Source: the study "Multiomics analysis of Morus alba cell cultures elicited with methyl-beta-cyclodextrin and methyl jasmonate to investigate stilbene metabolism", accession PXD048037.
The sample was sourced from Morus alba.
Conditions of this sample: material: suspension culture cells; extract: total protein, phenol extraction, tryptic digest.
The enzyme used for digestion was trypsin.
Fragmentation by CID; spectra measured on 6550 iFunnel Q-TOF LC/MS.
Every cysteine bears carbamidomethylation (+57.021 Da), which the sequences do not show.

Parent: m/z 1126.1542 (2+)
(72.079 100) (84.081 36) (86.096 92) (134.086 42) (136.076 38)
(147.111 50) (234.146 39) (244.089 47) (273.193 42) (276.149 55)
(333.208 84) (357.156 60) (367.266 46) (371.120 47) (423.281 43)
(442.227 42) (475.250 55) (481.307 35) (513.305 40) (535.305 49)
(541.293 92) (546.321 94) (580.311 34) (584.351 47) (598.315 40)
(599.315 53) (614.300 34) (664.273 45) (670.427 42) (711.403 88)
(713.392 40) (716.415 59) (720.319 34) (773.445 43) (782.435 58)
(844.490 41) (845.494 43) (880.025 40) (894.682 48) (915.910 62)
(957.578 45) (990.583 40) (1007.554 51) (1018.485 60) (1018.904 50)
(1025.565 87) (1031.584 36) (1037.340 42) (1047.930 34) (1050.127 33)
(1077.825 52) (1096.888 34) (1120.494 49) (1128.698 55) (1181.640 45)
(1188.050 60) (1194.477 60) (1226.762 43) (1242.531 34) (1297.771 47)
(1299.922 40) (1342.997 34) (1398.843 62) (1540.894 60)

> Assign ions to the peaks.
y1 +K at 147.111 | y2 +S at 234.146 | y3 +V at 333.208 | y6 +AAA at 546.321 | y8 +GI at 716.415 | y9 +G at 773.445 | y10 +A at 844.490 | y11 +I at 957.578 | y14 +VGL at 1226.762 | y15 +A at 1297.771 | y16 +T at 1398.843 | y18 +AA at 1540.894 | y23^2 at 990.583 | b5 at 442.227 | b6 +V at 541.293 | b7 +G at 598.315 | b8 +I at 711.403 | b9 +A at 782.435 | b12 +ATA at 1025.565 | b14 +VG at 1181.640 | b7-H2O at 580.311 | b12-H2O at 1007.554 | immonium V at 72.079 | immonium K-NH3 at 84.081 | immonium L/I at 86.096 | y10+i at 845.494

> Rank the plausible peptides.
DGVIGVGIAATAVGLIAGGIAAAVSK
Assignment confidence: 99%

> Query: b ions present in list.
b5, b6, b7, b8, b9, b12 and b14.